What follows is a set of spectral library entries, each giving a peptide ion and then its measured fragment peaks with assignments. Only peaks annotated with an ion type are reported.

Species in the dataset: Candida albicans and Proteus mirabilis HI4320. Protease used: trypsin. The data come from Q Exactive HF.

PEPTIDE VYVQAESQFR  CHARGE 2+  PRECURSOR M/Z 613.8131
136.08 93 immonium Y
158.09 25 y1-NH3
175.12 100 y1
216.10 15 SQ internal
228.13 9 VQ internal
235.14 62 a2
263.14 29 b2
305.16 6 y2-NH3
537.28 16 y4
666.32 11 y5
737.36 33 y6
848.39 8 y7-NH3
865.42 25 y7
964.49 19 y8
Match confidence: confident, 99%

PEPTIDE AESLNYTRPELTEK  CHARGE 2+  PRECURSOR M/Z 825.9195
129.10 73 y1-H2O
130.09 42 y1-NH3
136.08 13 immonium Y
147.11 65 y1
173.09 65 a2
173.13 33 SL-CO internal
201.09 100 b2
201.12 20 SL internal
258.14 44 y2-H2O
270.11 56 b3-H2O
276.16 20 y2
288.12 70 b3
377.20 26 y3
490.29 14 y4
716.38 16 y6
761.35 11 b7-H2O
935.46 11 b8
973.53 30 y8
1136.60 28 y9
1161.54 23 b10
1250.63 33 y10
1363.71 11 y11
1450.75 11 y12
Match confidence: confident, 99%

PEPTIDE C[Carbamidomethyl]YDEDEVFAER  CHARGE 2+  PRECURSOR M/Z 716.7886
120.08 9 immonium F
133.04 25 a1
136.08 32 immonium Y
175.12 39 y1
245.08 13 DE internal
296.11 100 a2
304.16 7 y2
324.10 10 b2
358.17 8 y3-NH3
375.20 12 y3
439.13 17 b3
489.14 7 DEDE internal
505.24 7 y4-NH3
522.27 27 y4
621.34 19 y5
750.38 24 y6
865.40 19 y7
994.45 19 y8
1109.47 36 y9
Match confidence: confident, 99%

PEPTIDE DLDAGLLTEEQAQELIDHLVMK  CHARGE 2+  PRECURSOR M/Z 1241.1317
147.11 17 y1
187.07 12 DA internal
201.12 43 a2
229.12 41 b2
242.15 21 AGL internal
244.09 37 DAG internal
251.15 16 HL internal
278.15 30 y2
344.15 44 b3
350.22 13 HLV internal
357.18 46 LDAG internal
366.18 25 IDH internal
377.22 23 y3
415.18 12 b4
444.21 15 a5
454.19 22 b5-H2O
465.25 17 DHLV internal
472.20 100 b5
490.31 19 y4
557.29 26 a6
567.28 17 b6-H2O
585.29 64 b6
627.36 70 y5
698.38 12 b7
742.39 44 y6
855.47 18 y7
968.56 15 y8
1296.69 19 y11
1553.80 13 y13
1783.90 25 y15
Match confidence: confident, 99%

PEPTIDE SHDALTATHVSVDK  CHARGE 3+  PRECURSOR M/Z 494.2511
129.10 66 y1-H2O
130.09 58 y1-NH3
147.11 48 y1
197.10 19 a2
225.10 100 b2
262.14 38 y2
340.12 34 b3
448.24 36 y4
547.31 26 y5
Match confidence: confident, 99%

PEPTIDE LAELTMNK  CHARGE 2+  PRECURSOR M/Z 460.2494
129.10 82 y1-H2O
130.09 30 y1-NH3
147.11 34 y1
157.13 100 a2
173.09 11 AE-CO internal
185.13 58 b2
187.14 19 LT-CO internal
197.13 20 LT-H2O internal
201.09 27 AE internal
205.10 15 TM-CO internal
215.14 42 LT internal
225.12 7 EL-H2O internal
233.10 14 TM internal
243.13 14 EL internal
244.13 37 y2-NH3
261.16 83 y2
314.17 17 b3
326.17 30 ELT-H2O internal
344.18 12 ELT internal
392.20 39 y3
415.22 13 AELT internal
493.24 45 y4
606.33 22 y5
717.36 10 y6-H2O
735.37 21 y6
806.41 17 y7
Match confidence: confident, 99%